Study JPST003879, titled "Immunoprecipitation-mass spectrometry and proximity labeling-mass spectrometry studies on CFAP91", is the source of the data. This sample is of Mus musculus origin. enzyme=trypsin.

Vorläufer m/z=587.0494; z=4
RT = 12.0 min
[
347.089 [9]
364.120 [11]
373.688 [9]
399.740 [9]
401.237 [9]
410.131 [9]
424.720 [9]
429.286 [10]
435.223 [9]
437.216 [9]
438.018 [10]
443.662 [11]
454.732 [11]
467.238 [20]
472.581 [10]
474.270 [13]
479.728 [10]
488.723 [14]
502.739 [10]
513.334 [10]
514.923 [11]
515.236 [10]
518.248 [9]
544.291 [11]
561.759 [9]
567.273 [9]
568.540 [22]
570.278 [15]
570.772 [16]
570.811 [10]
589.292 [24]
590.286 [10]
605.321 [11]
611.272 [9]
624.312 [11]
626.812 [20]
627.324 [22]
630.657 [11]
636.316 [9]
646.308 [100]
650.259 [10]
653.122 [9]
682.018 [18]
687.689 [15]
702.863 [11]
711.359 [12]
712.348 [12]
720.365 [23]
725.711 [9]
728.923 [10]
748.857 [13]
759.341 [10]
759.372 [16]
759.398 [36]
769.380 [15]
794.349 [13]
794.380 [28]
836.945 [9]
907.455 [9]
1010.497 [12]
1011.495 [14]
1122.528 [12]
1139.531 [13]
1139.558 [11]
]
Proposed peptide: [+57.0215]-NLHEDKLSVIENHLGDLEGR - 40% / NLH[+57.0215]EDKLSVIENHLGDLEGR - 15% / NLHED[+57.0215]KLSVIENHLGDLEGR - 5% / NLHE[+57.0215]DKLSVIENHLGDLEGR - 5%
These differ only in where the modification sits.
Interpreted peaks for the leading candidate: 646.308 (y6) | 759.398 (y7) | 794.380 (b6) | 589.292 (y5) | 626.812 (y11^2) | 570.278 (y10^2) | 687.689 (y18^3) | 1011.495 (y9+i) | 474.270 (y4) | 1139.531 (y10) | 711.359 (y13-NH3^2) | 1122.528 (y10-NH3) | 1010.497 (y9) | 561.759 (y10-NH3^2) | 907.455 (b7)